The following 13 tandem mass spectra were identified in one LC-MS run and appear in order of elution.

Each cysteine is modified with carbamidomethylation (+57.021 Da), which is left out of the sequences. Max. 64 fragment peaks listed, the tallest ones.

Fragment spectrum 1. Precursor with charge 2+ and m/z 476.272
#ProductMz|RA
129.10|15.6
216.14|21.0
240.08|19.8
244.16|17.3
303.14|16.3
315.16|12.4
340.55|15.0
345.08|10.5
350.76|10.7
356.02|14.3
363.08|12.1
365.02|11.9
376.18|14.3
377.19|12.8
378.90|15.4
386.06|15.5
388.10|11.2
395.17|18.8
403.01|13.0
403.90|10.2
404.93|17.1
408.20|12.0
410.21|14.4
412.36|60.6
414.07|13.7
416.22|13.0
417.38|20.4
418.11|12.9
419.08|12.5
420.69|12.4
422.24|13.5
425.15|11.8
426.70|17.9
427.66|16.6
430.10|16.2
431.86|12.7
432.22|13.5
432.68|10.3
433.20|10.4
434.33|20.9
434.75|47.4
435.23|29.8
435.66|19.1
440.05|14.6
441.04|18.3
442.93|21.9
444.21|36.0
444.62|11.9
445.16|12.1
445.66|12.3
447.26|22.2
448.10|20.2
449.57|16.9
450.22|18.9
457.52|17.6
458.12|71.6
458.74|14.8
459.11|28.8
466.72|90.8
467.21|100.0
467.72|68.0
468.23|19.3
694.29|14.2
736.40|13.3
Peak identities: 467.21 parent-18(2+), 216.14 b2, 244.16 y2, 129.10 y1-18, 736.40 y6, 315.16 b3, 425.15 b4-18
Top hit: SQVQHKPK
Confidence: 95%
Formula: C41H70N14O12; Intensity explained: 14%; Backbone bonds with an ion: 3 of 7; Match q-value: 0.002; Organism: Mus musculus

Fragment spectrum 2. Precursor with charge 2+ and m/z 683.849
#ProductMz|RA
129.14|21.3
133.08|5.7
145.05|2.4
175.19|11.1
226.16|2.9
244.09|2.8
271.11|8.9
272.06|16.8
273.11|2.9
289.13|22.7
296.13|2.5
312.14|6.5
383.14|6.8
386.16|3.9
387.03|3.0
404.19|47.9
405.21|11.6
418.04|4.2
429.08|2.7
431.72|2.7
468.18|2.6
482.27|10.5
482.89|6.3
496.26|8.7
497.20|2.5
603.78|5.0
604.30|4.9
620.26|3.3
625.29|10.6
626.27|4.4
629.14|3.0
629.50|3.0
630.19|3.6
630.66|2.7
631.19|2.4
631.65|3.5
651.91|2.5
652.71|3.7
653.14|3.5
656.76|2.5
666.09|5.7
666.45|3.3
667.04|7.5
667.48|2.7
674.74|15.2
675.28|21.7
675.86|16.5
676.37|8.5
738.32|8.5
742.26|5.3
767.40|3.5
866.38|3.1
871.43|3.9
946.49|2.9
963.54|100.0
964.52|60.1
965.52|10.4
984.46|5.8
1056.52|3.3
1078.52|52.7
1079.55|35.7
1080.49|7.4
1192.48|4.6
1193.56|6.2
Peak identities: 963.54 y8, 964.52 y8 M+1, 1078.52 y9, 404.19 b3, 1079.55 y9 M+1, 289.13 b2, 272.06 b2-17, 674.74 parent-18(2+), 405.21 b3 M+1, 175.19 y1, 625.29 y5, 482.27 y8(2+), 271.11 b2-18, 496.26 y4, 738.32 y6, 383.14 y3, 312.14 y2, 984.46 b8, 133.08 a1, 742.26 b6, 603.78 y10(2+), 1192.48 b10, 626.27 y5 M+1, 871.43 b7, 386.16 b3-18, 866.38 y7, 629.14 b5, 946.49 y8-17, 497.20 y4 M+1
Top hit: CKDPQLEIAHR
Confidence: 99%
Formula: C57H95N19O18S; Intensity explained: 72%; Backbone bonds with an ion: 10 of 10; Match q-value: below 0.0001; Organism: Mus musculus

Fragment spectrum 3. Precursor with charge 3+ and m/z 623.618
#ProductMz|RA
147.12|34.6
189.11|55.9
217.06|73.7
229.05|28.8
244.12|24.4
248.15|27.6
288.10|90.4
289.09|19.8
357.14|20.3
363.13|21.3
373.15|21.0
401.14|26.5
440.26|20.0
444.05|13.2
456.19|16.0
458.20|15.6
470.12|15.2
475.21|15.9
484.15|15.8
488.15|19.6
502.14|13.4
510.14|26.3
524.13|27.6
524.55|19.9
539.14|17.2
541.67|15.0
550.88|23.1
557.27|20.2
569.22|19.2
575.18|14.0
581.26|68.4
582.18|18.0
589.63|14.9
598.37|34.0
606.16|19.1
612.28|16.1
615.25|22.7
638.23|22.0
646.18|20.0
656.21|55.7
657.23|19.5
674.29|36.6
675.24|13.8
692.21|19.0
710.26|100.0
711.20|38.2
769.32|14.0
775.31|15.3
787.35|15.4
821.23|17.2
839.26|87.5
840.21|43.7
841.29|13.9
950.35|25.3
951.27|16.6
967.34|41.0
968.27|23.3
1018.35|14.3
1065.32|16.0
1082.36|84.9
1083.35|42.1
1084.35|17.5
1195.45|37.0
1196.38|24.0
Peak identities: 710.26 y6, 288.10 b3, 839.26 y7, 1082.36 y9, 217.06 b2, 581.26 y5, 189.11 a2, 656.21 b7-18, 840.21 y7 M+1, 1083.35 y9 M+1, 967.34 y8, 711.20 y6 M+1, 1195.45 y10, 674.29 b7, 147.12 y1, 598.37 y10(2+), 248.15 y2, 401.14 b4, 510.14 y4, 950.35 y8-17, 1196.38 y10 M+1, 968.27 y8 M+1, 363.13 y3, 373.15 a4, 557.27 b6-18, 488.15 b5, 657.23 b7-18 M+1, 692.21 y6-18, 582.18 y5 M+1, 951.27 y8-17 M+1, 1065.32 y9-17, 484.15 y8(2+), 787.35 b8, 470.12 b5-18, 541.67 y9(2+), 769.32 b8-18, 575.18 b6, 675.24 b7 M+1
Top hit: SEALSSVLDQEEAM[Oxidation]DTK
Confidence: 99%
Formula: C75H125N19O34S; Intensity explained: 73%; Backbone bonds with an ion: 15 of 16; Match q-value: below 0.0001

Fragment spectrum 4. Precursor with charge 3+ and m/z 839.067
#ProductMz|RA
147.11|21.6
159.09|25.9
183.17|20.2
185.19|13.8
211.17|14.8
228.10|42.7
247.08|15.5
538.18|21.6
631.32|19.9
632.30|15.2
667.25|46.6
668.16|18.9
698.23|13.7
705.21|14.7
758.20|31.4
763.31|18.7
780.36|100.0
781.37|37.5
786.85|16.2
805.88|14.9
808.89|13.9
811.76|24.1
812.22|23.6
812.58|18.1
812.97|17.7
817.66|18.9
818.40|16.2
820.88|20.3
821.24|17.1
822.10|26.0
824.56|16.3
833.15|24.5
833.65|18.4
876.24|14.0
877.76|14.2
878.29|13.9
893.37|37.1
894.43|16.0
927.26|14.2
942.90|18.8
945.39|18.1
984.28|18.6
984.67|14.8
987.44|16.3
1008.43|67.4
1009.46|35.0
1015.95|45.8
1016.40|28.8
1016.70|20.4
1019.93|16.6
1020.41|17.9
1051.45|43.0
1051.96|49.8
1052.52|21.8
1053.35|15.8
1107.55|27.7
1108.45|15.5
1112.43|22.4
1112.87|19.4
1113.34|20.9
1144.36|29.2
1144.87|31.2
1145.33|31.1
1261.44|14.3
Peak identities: 780.36 y6, 1008.43 y8, 1051.96 y17(2+), 667.25 y5, 1015.95 y16(2+), 228.10 b2, 781.37 y6 M+1, 893.37 y7, 1009.46 y8 M+1, 1144.87 y18(2+), 1107.55 y9, 159.09 immonium W, 833.15 parent-18(3+), 811.76 b13(2+), 538.18 y4, 820.88 y13(2+), 631.32 b10(2+), 668.16 y5 M+1, 942.90 y15(2+), 763.31 y6-17 or y18(3+), 894.43 y7 M+1, 1108.45 y9 M+1, 705.21 b11(2+), 1261.44 b10, 877.76 y14(2+), 876.24 b7
Top hit: INWAM[Oxidation]EDKQEM[Oxidation]VDIIETVYR
Confidence: 99%
Formula: C109H171N27O37S2; Intensity explained: 52%; Backbone bonds with an ion: 13 of 19; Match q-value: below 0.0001; Organism: Mus musculus

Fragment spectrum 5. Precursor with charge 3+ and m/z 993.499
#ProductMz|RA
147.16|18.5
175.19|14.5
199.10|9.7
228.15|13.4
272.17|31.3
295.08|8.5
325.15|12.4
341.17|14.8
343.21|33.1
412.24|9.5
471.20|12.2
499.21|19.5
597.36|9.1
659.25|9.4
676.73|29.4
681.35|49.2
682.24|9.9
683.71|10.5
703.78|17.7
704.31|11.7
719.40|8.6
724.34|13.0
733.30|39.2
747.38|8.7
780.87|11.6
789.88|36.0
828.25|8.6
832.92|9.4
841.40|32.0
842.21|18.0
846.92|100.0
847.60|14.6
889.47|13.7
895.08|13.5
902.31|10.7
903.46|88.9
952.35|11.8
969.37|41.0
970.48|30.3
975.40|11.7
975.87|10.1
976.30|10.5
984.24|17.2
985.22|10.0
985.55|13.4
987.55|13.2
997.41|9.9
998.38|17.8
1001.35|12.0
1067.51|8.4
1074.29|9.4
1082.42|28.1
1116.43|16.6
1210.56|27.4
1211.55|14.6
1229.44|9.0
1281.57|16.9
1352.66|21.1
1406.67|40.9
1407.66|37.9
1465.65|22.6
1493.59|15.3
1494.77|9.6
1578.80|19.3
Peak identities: 681.35 y6, 969.37 y8, 1406.67 y12, 1407.66 y12 M+1, 343.21 y3, 841.40 y7, 272.17 y2, 970.48 y8 M+1, 1082.42 y9, 1210.56 y10, 499.21 b5, 842.21 y7 M+1, 703.78 y12(2+), 1116.43 b11, 1493.59 y13, 341.17 y6(2+), 175.19 y1, 987.55 parent-18(3+), 325.15 y3-18, 471.20 y4, 1001.35 b10, 952.35 y8-17, 902.31 b9, 682.24 y6 M+1, 199.10 b2, 1494.77 y13 M+1, 659.25 b6, 1229.44 b12, 747.38 y13(2+), 828.25 b8-17, 1067.51 y19(2+)
Top hit: VVSNVCEGGVDLQQSPVQLQCPLQAPR
Confidence: 99%
Formula: C125H208N38O42S2; Intensity explained: 48%; Backbone bonds with an ion: 19 of 26; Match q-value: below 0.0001; Organism: Mus musculus

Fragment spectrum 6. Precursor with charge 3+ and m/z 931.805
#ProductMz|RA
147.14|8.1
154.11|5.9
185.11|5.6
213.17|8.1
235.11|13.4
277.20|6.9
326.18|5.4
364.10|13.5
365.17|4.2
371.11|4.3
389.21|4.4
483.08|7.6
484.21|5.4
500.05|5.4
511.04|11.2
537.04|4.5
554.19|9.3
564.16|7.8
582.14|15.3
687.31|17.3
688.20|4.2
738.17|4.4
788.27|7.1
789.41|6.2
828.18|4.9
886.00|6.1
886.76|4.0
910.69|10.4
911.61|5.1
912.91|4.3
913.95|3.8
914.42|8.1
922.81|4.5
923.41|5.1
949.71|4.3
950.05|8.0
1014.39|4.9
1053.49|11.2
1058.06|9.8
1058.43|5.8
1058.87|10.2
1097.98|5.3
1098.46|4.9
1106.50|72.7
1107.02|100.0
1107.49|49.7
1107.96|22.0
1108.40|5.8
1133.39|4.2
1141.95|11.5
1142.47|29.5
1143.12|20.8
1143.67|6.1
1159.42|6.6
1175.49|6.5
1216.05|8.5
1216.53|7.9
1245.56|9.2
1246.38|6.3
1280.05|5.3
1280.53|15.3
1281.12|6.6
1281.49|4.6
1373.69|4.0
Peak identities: 1107.02 y21(2+), 1142.47 y22(2+), 1280.53 y24(2+), 582.14 b5, 364.10 b3, 235.11 b2, 1053.49 y9, 511.04 b4, 1058.06 y20(2+), 554.19 a5, 1216.05 y23(2+), 147.14 y1, 950.05 y18(2+), 564.16 b5-18, 886.00 y16(2+), 389.21 y3, 371.11 y3-18, 365.17 b3 M+1
Top hit: SM[Oxidation]EFAPSEGAGTQDSTKPLEVLLLEK
Confidence: 90%
Formula: C121H197N29O44S; Intensity explained: 39%; Backbone bonds with an ion: 10 of 25; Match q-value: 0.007; Organism: Mus musculus

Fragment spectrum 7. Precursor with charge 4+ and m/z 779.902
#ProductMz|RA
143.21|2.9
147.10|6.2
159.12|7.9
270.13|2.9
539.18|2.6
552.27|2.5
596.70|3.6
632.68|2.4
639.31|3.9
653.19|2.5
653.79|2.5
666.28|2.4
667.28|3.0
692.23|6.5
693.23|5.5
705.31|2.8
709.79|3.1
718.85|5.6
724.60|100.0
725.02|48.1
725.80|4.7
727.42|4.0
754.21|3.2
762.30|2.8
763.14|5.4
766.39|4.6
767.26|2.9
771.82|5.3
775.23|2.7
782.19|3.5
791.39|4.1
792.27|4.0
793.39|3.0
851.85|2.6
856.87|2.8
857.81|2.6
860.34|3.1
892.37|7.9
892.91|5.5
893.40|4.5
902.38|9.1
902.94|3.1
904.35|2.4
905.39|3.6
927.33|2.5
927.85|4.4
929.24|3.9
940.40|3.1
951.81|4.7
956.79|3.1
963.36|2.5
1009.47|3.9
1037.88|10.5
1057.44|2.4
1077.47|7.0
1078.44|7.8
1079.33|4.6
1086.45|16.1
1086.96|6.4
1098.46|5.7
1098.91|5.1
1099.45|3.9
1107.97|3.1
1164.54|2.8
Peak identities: 159.12 immonium W, 1077.47 b10, 692.23 y6, 147.10 y1, 766.39 b7, 791.39 y7, 904.35 y8
Top hit: GITLHDEPVDWAAAGDHVNLTLVGM[Oxidation]DIIK
Confidence: 90%
Formula: C138H218N36O44S; Intensity explained: 9%; Backbone bonds with an ion: 6 of 28; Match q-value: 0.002; Organism: Mus musculus

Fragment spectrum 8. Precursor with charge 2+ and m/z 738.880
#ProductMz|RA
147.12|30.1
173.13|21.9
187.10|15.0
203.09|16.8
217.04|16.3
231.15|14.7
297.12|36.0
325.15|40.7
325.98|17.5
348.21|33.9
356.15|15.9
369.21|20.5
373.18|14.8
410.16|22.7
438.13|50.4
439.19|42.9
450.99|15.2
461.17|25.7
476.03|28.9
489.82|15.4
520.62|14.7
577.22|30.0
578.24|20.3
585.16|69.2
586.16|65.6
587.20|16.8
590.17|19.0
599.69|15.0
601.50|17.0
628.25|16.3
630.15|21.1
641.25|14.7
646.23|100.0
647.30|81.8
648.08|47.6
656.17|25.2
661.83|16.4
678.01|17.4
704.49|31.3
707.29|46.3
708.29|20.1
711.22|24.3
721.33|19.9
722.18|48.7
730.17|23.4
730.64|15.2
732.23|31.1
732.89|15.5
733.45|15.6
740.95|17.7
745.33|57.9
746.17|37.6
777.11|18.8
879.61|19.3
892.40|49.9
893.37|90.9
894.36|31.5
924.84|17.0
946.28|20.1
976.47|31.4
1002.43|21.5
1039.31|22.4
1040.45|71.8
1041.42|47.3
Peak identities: 646.23 y7, 585.16 b5, 745.33 y8, 438.13 b4, 892.40 y9, 325.15 b3, 297.12 a3, 348.21 y4, 732.23 b6, 147.12 y1, 577.22 y11(2+), 476.03 y5, 410.16 a4, 1039.31 y10, 628.25 y7-18, 373.18 y8(2+)
Top hit: [Gln->pyro-Glu]-QNVIM[Oxidation]FVGLQGSGK
Confidence: 99%
Formula: C65H105N17O20S; Intensity explained: 33%; Backbone bonds with an ion: 8 of 13; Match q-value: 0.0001

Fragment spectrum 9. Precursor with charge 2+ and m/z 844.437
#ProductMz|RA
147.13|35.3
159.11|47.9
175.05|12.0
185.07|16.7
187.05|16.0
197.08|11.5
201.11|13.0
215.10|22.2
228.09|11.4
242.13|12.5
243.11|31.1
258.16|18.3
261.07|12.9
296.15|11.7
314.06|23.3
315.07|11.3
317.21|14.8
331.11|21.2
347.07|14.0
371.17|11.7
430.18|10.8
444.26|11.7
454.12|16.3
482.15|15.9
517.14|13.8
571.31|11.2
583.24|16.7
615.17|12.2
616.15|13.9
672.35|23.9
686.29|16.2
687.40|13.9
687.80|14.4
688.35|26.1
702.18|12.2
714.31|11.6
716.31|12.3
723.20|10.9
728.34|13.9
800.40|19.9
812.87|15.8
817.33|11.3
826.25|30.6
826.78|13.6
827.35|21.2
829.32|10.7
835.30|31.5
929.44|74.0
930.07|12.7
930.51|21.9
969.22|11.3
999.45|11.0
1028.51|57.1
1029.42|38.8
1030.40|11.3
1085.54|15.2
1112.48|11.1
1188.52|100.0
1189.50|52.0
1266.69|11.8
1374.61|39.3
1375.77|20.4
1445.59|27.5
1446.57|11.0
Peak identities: 1188.52 y10, 929.44 y8, 1028.51 y9, 1189.50 y10 M+1, 159.11 immonium W, 1374.61 y11, 1029.42 y9 M+1, 147.13 y1, 835.30 parent-18(2+), 243.11 b2, 1445.59 y12, 672.35 y6, 314.06 b3, 215.10 a2, 1375.77 y11 M+1, 800.40 y7, 482.15 b4-18, 317.21 y3, 687.80 y11(2+), 242.13 y2-18, 296.15 b3-18, 1112.48 b9-17, 1446.57 y12 M+1, 723.20 y12(2+), 430.18 y4
Top hit: ELAWCVEQLELGLK
Confidence: 99%
Formula: C76H122N18O23S; Intensity explained: 57%; Backbone bonds with an ion: 10 of 13; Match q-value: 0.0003; Organism: Mus musculus

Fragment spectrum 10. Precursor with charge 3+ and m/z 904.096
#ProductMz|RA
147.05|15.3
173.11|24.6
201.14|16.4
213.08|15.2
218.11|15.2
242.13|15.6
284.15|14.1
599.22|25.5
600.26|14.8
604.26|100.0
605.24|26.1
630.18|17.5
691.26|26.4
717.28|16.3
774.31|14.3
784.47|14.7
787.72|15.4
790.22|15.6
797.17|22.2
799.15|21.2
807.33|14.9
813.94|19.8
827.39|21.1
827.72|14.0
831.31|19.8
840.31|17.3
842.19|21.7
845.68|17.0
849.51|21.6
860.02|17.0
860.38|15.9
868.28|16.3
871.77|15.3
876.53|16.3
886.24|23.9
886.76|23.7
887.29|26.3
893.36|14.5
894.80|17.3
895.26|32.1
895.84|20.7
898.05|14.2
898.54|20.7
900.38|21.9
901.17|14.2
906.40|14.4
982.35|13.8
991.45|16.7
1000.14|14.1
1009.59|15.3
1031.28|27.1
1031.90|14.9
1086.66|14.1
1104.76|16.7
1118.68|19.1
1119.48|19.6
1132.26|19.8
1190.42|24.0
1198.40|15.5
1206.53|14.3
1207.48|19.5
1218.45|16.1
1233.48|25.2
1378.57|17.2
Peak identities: 604.26 y6, 605.24 y6 M+1, 599.22 b6, 1233.48 y12, 173.11 a2, 900.38 b9, 827.39 y8-18, 831.31 b16-18(2+), 840.31 b16(2+), 1378.57 b13, 860.02 b17-18(2+), 717.28 y7, 787.72 b15-18(2+), 147.05 y1, 218.11 y2, 898.05 parent-18(3+)
Top hit: SLDPDASLTSFDEVDSGEQLPAAFAK
Confidence: 99%
Formula: C118H180N28O45; Intensity explained: 31%; Backbone bonds with an ion: 9 of 25; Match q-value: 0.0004; Organism: Mus musculus

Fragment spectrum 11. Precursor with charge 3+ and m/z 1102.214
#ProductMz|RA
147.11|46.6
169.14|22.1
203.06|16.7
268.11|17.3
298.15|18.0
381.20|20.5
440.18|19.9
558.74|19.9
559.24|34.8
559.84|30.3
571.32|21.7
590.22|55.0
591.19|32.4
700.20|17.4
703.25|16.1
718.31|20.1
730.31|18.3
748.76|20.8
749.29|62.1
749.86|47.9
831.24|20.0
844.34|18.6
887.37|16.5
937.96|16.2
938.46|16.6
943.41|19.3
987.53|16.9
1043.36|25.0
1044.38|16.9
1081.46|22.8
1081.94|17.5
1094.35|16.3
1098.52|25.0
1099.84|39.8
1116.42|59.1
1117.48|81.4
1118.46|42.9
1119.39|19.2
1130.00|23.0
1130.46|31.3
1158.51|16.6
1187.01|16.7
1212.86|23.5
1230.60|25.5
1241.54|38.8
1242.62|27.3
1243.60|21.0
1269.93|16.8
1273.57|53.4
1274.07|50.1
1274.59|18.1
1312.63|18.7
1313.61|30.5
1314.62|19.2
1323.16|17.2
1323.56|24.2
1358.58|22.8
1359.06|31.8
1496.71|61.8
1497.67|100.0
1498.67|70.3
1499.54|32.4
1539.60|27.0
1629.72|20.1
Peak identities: 1496.71 y14, 1116.42 y10, 590.22 y5, 1043.36 b10, 1098.52 y10-18, 1358.58 b26(2+) or y25-18(2+), 571.32 b6, 748.76 y14(2+), 718.31 b7, 831.24 y7, 558.74 y10(2+), 1312.63 y12, 700.20 b7-18 or y13(2+), 1044.38 b10 M+1, 203.06 a2, 703.25 y6
Top hit: ETIAGVM[Oxidation]PDLLSSDLSYPSPVPTSQLPSACR
Confidence: 90%
Formula: C142H230N36O50S2; Intensity explained: 23%; Backbone bonds with an ion: 9 of 30; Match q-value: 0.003; Organism: Mus musculus

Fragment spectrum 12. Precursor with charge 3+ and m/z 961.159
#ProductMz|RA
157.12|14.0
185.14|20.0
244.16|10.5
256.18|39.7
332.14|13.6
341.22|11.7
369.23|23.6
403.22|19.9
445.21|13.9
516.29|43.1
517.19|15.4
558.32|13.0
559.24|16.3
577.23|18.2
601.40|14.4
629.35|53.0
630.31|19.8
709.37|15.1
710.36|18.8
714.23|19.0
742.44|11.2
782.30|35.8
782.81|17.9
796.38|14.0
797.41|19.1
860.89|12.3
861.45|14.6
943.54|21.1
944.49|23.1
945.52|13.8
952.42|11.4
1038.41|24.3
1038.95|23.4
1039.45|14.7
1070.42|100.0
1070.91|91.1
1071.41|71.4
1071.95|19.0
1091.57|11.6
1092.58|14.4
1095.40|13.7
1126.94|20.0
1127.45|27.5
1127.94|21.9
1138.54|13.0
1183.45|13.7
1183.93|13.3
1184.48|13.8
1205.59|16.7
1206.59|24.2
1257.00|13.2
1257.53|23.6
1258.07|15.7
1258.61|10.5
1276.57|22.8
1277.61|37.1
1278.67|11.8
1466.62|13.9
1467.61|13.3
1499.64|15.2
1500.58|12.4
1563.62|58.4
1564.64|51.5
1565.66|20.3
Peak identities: 1070.42 y18(2+), 1563.62 y13, 629.35 b6, 1564.64 y13 M+1, 516.29 b5, 256.18 b3, 782.30 y13(2+), 1127.45 y19(2+), 1257.53 y21(2+), 369.23 b4, 185.14 b2, 630.31 b6 M+1, 714.23 y18(3+), 601.40 a6, 796.38 b15-18(2+), 157.12 a2, 1466.62 y12, 1183.93 y20(2+), 1467.61 y12 M+1, 341.22 a4, 742.44 b7, 244.16 y2
Top hit: AIALFLLPACTFPPPHLEDNM[Oxidation]LCPK
Confidence: 90%
Formula: C132H205N31O35S3; Intensity explained: 43%; Backbone bonds with an ion: 9 of 24; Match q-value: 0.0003; Organism: Mus musculus

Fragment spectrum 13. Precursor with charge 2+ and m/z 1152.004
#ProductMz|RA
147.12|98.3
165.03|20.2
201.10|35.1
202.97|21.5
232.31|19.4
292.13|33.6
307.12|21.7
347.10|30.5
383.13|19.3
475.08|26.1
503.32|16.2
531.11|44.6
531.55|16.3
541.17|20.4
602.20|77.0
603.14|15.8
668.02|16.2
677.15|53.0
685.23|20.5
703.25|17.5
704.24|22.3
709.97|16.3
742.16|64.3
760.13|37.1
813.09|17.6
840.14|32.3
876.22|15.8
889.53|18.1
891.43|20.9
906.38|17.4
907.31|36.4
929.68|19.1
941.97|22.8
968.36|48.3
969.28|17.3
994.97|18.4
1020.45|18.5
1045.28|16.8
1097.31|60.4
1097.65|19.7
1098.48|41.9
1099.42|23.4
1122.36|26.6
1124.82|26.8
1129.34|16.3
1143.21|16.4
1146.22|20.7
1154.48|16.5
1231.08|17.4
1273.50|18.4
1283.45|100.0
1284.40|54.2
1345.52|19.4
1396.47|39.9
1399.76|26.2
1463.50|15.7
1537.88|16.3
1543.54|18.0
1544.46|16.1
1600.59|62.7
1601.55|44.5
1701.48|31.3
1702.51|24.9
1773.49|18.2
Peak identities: 1283.45 y10, 602.20 b5, 742.16 b7-18, 1600.59 y13, 1097.31 y9, 1284.40 y10 M+1, 677.15 y6, 968.36 y8, 531.11 b4, 1601.55 y13 M+1, 1396.47 y11, 760.13 b7, 907.31 b8, 840.14 y7, 1701.48 y14, 347.10 y3, 475.08 y4, 1702.51 y14 M+1, 941.97 y16-18(2+), 685.23 b6-18, 1020.45 b9, 1543.54 y12, 703.25 b6, 969.28 y8 M+1, 1143.21 parent-18(2+), 1544.46 y12 M+1, 603.14 b5 M+1, 1463.50 b12
Top hit: [Gln->pyro-Glu]-QQYQATGFLWEQYSDQDGR
Confidence: 99%
Formula: C102H139N27O35; Intensity explained: 56%; Backbone bonds with an ion: 12 of 18; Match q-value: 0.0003; Organism: Mus musculus

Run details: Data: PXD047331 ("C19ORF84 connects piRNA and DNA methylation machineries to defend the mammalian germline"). The sample was sourced from Mus musculus. Enzyme: trypsin. The fragmentation method was HCD, and the measurements were made on Orbitrap Fusion Lumos. Fragments were measured at unit resolution, so match them within 0.5 m/z.